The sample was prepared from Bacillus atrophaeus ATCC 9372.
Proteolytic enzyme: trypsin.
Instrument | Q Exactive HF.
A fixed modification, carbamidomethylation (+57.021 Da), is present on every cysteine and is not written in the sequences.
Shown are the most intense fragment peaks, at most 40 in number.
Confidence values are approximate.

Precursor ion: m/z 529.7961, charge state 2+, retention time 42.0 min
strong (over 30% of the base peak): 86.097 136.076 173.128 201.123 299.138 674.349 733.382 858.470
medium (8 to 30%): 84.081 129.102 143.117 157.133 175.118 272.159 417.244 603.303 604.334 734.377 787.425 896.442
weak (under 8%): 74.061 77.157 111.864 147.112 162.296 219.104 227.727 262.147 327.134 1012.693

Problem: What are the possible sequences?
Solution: TVALAADNGVK
Estimated confidence: 99%
Also possible: nothing close

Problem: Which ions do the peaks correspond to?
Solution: a2 173.128 | b2 201.123 | y9 858.470 | immonium L/I 86.097 | y7 674.349 | y1-H2O 129.102 | b3 272.159 | y6 603.303 | y8 787.425 | y4 417.244 | immonium K-NH3 84.081 | y1 147.112 | a1 74.061

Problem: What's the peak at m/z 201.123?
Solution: Ion: b2. m/z: 201.123. Corresponds to the first 2 residues (TV), charge 1+.

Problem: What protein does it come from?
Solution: 5-oxoprolinase subunit A (pxpA, A0ABM5M4J7), residues 49 to 59.